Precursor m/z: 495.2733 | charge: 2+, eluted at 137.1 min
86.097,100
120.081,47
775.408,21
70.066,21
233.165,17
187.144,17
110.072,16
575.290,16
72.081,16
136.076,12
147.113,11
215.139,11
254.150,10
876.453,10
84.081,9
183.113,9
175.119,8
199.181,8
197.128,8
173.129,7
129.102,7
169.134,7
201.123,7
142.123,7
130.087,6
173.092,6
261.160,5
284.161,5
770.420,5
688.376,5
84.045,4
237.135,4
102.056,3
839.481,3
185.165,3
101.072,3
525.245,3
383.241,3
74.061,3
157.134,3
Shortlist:
#1 ITSISNAQR (99%)
PTMs: none
Molecular formula: C40H72N14O15
Theoretical neutral mass: 988.5302 Da
Share of listed intensity explained: 50%
Backbone bonds with an ion: 5 of 8
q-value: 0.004
Protein match: Annexin (nex-1, G5EEA8)
Location: 39-47
Observed mass: 988.532 Da
Explained peaks: 175.119 [y1+] | 575.290 [y5+] | 688.376 [y6+] | 775.408 [y7+] | 876.453 [y8+] | 215.139 [b2+] | 197.128 [b2-H2O+] | 284.161 [b3-H2O+] | 187.144 [a2+] | 173.129 [int SI-CO] | 183.113 [int SI-H2O] | 201.123 [int SI] | 74.061 [Imm-T] | 84.045 [Imm-Q-NH3] | 86.097 [Imm-L/I] | 101.072 [Imm-Q]

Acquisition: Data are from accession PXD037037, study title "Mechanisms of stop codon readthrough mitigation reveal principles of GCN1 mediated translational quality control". Organisms in this study: Caenorhabditis elegans and Homo sapiens. Digest: trypsin. Spectra from Q Exactive HF, fragmentation method HCD.